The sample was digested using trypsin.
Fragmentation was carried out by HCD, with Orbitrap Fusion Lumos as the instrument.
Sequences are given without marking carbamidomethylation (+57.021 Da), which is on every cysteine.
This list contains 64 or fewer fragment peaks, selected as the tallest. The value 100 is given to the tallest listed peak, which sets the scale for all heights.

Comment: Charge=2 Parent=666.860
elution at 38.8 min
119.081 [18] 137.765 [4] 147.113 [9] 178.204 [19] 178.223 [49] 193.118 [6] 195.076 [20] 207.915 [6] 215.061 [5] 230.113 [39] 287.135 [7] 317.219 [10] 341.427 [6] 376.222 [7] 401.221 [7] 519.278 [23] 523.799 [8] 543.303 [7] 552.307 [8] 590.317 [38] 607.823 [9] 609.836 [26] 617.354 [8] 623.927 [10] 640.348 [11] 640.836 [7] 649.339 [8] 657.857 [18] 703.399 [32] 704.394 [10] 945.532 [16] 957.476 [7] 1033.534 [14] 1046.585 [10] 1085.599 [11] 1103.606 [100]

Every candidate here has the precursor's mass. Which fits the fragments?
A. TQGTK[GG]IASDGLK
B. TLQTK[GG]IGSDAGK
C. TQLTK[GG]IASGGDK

Option A. How many b and y ions match? 12 for A, 1 for B and 4 for C.

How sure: 0.99
What each peak is:
147.113	y_1
230.113	b_2
287.135	b_3
317.219	y_3
519.278	y_5
523.799	y_9++
543.303	y_10-H2O++
552.307	y_10++
590.317	y_6
607.823	y_11-NH3++
657.857	p-H2O++
703.399	y_7
945.532	y_8
1046.585	y_9
1085.599	y_10-H2O
1103.606	y_10